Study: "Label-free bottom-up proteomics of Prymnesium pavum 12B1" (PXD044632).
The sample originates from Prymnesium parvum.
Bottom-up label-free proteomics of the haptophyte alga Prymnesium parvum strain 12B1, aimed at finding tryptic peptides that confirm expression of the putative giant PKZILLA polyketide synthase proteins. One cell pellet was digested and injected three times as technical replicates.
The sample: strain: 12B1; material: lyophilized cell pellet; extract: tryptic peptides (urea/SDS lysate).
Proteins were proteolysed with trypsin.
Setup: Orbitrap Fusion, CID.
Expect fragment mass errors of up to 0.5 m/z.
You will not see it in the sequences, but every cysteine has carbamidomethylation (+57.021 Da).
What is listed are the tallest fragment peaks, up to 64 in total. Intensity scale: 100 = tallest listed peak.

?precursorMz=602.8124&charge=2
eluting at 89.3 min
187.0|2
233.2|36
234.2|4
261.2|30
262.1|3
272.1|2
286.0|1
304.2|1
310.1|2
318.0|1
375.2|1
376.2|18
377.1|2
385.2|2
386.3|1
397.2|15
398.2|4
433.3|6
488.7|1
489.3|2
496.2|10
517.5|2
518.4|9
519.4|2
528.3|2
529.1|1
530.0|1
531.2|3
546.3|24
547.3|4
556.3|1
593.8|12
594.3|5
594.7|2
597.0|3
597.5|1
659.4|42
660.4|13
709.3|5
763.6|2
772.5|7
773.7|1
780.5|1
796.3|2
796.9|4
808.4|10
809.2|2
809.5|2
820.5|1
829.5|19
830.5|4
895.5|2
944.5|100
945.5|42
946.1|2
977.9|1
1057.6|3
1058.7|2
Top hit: FLDGIYVSYK (prob. 0.99)
Formula: C59H85N11O16; Monoisotopic mass: 1203.6176 Da; Bond coverage: 8 of 9; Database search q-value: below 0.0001; Protein match: Large ribosomal subunit protein uL6 alpha-beta domain-containing protein (AB1Y20_003292, A0AB34JEE3); Protein's organism: Prymnesium parvum
Annotation:
233.2  a2
261.2  b2
310.1  y2
376.2  b3
377.1  b3 iso1
397.2  y3
398.2  y3 iso1
433.3  b4
496.2  y4
518.4  a5
528.3  b5-H2O
546.3  b5
547.3  b5 iso1
593.8  precursor-H2O²⁺
659.4  y5
660.4  y5 iso1
709.3  b6
772.5  y6
773.7  y6 iso1
808.4  b7
829.5  y7
830.5  y7 iso1
895.5  b8
944.5  y8
945.5  y8 iso1
1057.6  y9
1058.7  y9 iso1